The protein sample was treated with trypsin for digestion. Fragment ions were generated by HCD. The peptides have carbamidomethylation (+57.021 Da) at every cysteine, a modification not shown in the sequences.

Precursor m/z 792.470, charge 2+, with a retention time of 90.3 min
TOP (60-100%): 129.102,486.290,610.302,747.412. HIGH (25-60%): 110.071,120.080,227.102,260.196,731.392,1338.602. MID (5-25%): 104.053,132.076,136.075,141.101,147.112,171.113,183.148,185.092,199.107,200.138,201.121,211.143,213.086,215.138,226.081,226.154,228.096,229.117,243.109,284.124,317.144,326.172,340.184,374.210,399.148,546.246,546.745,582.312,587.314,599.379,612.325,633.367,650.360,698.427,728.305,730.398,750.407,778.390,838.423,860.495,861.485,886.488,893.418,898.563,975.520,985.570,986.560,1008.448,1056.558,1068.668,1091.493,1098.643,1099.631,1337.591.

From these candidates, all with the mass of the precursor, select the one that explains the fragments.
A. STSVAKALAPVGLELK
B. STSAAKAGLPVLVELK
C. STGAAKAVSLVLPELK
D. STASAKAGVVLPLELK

Pick C, STGAAKAVSLVLPELK. Matched fragment ions of the b and y series: 3 for A, 3 for B, 12 for C and 5 for D.

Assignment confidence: 99%
Ions assigned:
mz,ion
129.102,y1-H2O
486.290,y4
260.196,y2
340.184,int(LPE)
1068.668,y10
587.314,b7
599.379,y5
228.096,b3-H2O
898.563,y8
1098.643,b12
985.570,b11
147.112,y1
317.144,b4
886.488,b10
698.427,y14^2